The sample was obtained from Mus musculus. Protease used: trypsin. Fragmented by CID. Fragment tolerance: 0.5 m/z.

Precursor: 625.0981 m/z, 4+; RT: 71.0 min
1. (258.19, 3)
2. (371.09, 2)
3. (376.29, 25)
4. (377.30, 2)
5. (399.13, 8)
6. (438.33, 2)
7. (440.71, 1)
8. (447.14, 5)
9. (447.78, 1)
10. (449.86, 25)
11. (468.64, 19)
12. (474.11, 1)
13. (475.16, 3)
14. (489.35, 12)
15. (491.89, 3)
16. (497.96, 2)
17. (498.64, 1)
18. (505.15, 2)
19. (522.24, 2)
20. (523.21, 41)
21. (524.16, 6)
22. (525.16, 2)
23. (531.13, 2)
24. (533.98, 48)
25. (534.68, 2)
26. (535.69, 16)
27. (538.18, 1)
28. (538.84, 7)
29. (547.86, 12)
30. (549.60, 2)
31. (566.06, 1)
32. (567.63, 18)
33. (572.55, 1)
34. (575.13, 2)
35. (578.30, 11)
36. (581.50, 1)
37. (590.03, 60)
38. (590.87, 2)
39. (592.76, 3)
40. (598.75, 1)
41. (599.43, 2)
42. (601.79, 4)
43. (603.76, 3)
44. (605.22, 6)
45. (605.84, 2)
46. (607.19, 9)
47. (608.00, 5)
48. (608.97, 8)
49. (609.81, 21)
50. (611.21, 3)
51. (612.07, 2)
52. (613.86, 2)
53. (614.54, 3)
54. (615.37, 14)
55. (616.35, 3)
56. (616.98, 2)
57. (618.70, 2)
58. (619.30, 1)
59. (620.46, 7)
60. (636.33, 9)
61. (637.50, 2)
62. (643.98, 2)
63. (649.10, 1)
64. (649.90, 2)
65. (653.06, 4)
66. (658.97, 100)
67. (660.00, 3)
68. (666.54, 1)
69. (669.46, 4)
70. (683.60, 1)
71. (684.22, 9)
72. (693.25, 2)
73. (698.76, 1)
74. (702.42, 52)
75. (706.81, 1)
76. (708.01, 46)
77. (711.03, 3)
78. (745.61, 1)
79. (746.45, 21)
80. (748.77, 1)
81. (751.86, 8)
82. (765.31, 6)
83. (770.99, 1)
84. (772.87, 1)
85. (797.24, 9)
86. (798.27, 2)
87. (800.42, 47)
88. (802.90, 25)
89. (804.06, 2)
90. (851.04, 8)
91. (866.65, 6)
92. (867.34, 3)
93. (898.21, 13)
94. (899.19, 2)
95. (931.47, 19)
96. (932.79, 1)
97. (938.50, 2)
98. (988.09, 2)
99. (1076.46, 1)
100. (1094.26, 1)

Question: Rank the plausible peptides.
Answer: (+229.16)-EDPLLTPVPASENPFREK(+229.16)
Est. probability: 99%

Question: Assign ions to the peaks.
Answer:
376.29: y1
377.30: y1 13C
399.13: b5^2
449.86: b6^2
468.64: y10^3
533.98: y12^3
547.86: b8^2
567.63: y13^3
684.22: b4
702.42: y10^2
751.86: y11^2
797.24: b5
798.27: b5 13C
800.42: y12^2
851.04: y13^2
898.21: b6 or y14-18^2

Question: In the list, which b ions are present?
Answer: b4, b5, b6 and b8.

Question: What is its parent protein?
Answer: Guanine nucleotide-binding protein G(I)/G(S)/G(O) subunit gamma-2 (Gng2, P63213), residues 47 to 64.

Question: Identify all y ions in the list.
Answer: y1, y10, y11, y12 and y13.